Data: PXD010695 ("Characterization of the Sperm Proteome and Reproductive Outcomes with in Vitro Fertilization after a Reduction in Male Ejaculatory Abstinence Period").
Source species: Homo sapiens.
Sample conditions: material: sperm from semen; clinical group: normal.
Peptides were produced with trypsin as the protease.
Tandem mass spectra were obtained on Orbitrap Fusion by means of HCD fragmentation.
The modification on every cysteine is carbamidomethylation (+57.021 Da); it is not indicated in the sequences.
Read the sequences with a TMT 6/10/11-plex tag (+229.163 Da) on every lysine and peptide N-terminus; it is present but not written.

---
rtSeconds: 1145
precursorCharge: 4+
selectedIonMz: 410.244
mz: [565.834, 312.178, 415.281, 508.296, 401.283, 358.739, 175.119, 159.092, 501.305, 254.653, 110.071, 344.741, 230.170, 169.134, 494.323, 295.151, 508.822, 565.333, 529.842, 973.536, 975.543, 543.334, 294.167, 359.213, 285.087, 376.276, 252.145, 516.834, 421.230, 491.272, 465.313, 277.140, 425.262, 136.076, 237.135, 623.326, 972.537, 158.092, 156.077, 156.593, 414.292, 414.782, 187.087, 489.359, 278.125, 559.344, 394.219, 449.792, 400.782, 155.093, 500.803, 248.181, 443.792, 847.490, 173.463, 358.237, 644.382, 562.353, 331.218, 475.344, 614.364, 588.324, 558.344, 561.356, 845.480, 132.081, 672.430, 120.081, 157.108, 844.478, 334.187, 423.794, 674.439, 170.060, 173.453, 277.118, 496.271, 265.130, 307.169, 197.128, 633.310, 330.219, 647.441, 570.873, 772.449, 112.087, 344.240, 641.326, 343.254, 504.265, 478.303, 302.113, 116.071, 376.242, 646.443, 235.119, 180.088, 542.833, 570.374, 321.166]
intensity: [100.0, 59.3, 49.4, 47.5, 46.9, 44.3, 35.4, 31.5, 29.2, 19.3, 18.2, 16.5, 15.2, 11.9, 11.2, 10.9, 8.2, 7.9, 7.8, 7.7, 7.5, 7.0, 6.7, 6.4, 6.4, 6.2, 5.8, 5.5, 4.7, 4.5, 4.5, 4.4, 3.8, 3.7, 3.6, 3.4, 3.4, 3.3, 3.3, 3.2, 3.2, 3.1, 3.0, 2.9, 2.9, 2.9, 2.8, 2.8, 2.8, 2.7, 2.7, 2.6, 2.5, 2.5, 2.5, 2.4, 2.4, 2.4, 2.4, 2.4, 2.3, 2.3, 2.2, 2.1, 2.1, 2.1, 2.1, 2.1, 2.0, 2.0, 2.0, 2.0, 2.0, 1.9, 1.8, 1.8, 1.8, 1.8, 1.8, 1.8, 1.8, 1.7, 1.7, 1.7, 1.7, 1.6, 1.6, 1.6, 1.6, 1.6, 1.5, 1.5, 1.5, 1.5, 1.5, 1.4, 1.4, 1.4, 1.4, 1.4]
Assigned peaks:
110.071,immonium H
112.087,immonium R-NH3
156.593,y2++
157.108,y1-H2O
158.092,y1-NH3
159.092,immonium W
169.134,PV-CO internal
175.119,y1
197.128,PV internal
230.170,tag ion
237.135,VH internal
254.653,y4++
294.167,y2-H2O
295.151,y2-NH3
302.113,WD internal
312.178,y2
331.218,a1
334.187,PVH internal
358.739,b2++
359.213,b1
394.219,y3-NH3
415.281,b3++
491.272,y4-NH3
508.296,y4
565.834,b5++
614.364,b6++
623.326,y5
Assignment: EKIWDPVHR, 99%
Modified residues: only the fixed ones
Molecular formula: C70[13C]8H122N18[15N]2O18
Monoisotopic mass: 1636.9455 Da
Share of listed intensity explained: 61%
From protein: Tripeptidyl-peptidase 2 (TPP2, P29144)
Position in protein: 135-143
Organism: Homo sapiens
Precursor neutral mass: 1636.947 Da
Order taken from the database: none
Probably co-isolated: LAETYLHR (3+, m/z 411.24): b2 414.292, y3 425.262, b3 543.334, y4 588.324, b4 644.382